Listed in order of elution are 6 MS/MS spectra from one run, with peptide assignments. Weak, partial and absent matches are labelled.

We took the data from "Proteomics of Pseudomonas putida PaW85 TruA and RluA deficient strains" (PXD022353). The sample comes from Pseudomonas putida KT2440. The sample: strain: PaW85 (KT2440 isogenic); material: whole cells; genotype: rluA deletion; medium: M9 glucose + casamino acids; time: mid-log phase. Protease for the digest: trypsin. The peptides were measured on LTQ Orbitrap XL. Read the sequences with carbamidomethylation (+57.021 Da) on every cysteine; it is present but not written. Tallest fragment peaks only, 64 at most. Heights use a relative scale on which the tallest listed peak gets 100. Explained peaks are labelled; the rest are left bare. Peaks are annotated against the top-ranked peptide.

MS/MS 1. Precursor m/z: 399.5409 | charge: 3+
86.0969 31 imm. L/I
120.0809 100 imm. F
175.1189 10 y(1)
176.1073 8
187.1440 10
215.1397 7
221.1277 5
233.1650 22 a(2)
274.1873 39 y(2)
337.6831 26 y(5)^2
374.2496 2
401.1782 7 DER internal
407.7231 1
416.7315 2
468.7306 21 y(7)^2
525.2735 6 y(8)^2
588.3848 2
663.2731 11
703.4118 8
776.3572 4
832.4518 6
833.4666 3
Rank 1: FIFDERDVR
Conf.: toss-up, 40%
Runners-up: FLFDERDVR, toss-up, 40%

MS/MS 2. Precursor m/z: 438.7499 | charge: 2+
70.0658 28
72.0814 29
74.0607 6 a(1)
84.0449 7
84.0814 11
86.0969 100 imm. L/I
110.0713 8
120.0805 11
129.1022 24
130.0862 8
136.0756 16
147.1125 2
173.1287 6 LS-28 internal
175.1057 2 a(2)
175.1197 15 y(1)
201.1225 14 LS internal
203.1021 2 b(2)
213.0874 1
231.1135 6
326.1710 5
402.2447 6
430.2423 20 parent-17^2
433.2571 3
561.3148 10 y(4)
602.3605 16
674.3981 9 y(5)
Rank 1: TTLSWIR
Conf.: toss-up, 45%
Runners-up: none close

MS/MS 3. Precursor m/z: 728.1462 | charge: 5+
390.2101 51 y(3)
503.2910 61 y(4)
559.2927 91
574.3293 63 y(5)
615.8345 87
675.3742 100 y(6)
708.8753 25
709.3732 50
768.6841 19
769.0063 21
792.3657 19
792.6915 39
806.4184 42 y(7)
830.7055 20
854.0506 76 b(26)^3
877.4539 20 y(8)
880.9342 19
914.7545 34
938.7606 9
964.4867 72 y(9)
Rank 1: NAADASQHASGASEQAHGGREVVEEAISAMTALSQR
Conf.: toss-up, 60%
Runners-up: none close

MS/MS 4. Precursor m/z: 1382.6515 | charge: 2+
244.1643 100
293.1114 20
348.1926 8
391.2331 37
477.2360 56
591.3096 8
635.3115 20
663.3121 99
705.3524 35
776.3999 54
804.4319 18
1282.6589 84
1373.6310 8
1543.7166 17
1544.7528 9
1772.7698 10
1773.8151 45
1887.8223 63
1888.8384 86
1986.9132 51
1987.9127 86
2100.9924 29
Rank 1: none found

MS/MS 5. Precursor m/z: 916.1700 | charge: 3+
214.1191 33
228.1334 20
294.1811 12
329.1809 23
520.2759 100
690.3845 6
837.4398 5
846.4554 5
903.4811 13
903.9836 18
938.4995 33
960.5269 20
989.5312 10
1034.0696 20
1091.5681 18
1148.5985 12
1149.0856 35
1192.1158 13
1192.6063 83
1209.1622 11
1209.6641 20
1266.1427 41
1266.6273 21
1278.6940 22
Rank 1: no confident match

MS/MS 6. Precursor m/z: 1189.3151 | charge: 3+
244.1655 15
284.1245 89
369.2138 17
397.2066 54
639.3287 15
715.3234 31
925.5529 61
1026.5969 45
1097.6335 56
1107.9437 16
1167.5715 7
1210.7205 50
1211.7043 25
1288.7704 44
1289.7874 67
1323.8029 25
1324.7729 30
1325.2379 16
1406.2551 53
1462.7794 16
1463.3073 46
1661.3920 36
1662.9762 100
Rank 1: unknown